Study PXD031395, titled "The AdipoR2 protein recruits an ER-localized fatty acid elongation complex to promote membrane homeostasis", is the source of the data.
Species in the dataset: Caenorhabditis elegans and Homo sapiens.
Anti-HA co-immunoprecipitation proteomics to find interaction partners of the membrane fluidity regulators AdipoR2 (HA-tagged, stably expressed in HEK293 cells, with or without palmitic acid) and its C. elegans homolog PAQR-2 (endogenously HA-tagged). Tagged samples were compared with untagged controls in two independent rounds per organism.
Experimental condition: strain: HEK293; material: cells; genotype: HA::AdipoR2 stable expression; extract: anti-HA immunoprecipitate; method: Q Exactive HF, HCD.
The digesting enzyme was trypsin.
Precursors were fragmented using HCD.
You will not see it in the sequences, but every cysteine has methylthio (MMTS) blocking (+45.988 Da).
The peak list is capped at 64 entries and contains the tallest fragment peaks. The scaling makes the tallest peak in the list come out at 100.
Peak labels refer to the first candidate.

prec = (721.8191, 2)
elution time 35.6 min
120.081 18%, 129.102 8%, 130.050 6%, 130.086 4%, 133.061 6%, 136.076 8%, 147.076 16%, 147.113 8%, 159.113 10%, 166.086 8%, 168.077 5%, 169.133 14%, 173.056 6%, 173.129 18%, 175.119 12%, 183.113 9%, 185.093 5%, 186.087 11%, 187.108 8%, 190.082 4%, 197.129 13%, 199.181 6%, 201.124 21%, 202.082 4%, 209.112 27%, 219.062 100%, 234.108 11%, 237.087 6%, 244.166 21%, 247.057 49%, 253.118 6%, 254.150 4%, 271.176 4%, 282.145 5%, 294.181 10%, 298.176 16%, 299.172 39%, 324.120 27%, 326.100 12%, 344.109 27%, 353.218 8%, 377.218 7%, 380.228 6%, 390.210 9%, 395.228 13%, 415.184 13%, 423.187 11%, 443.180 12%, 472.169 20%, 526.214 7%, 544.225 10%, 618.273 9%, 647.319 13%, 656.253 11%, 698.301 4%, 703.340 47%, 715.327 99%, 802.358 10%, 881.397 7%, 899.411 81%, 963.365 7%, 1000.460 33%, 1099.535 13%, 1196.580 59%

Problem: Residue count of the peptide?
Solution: Number of residues: 13.

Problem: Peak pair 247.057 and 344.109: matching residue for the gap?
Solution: The gap is 97.052, which matches proline (P), residue mass 97.053.

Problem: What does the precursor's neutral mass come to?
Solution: The neutral mass is 1441.624 Da, from (m/z − 1.00728) × 2.

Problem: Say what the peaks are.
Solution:
y1 147.113
y2 244.166
y5 618.273
y6 715.327
y7 802.358
y8 899.411
y9 1000.460
y10 1099.535
y11 1196.580
y12^2 647.319
b2 247.057
b3 344.109
b4 443.180
b5 544.225
y1-H2O 129.102
y1-NH3 130.086
y6-NH3 698.301
y8-H2O 881.397
b3-H2O 326.100
b5-H2O 526.214
a2 219.062
a4 415.184
internal PV-CO 169.133
internal VT-CO 173.129
internal VT-H2O 183.113
internal PS 185.093
internal PV 197.129
internal VT 201.124
internal PSP 282.145
internal PPV 294.181
internal PVT 298.176
internal PPVT 395.228
internal PPCQ 472.169
internal PSPPCQ 656.253

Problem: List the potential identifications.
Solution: CPPVTPSPPCQPK
Posterior probability: 99%
Other candidates: none